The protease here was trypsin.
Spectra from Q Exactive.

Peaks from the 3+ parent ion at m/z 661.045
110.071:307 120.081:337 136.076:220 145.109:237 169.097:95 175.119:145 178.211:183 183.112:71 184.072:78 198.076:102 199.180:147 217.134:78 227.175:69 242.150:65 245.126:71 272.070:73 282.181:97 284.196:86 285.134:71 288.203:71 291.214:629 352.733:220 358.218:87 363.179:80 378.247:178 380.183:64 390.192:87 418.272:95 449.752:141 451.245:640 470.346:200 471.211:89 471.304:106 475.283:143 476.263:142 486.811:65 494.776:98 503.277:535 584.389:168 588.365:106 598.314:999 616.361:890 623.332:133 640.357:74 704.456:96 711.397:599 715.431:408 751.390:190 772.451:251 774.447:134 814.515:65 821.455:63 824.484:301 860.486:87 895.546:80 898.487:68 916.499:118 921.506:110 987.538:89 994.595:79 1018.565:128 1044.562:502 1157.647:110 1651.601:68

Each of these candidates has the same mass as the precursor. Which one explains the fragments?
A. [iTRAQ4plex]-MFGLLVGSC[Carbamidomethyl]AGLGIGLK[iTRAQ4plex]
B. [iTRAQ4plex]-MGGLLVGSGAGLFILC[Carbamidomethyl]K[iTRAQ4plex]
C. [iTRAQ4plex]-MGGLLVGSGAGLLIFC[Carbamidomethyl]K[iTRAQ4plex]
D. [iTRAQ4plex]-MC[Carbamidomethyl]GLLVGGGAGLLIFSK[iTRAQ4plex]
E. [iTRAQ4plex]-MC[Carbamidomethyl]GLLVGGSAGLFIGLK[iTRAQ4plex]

C fits best.

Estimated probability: 0.99
Annotation: 120.081 [immonium F], 145.109 [cleaved tag], 199.180 [internal-LL-CO], 227.175 [internal-LL], 242.150 [internal-AGL], 284.196 [internal-GLL], 291.214 [y1], 390.192 [b3], 451.245 [y2], 475.283 [a4], 503.277 [b4], 588.365 [a5], 598.314 [y3], 616.361 [b5], 711.397 [y4], 715.431 [b6], 772.451 [b7], 824.484 [y5], 898.487 [b9-H2O], 916.499 [b9], 987.538 [b10], 994.595 [y7], 1044.562 [b11], 1157.647 [b12]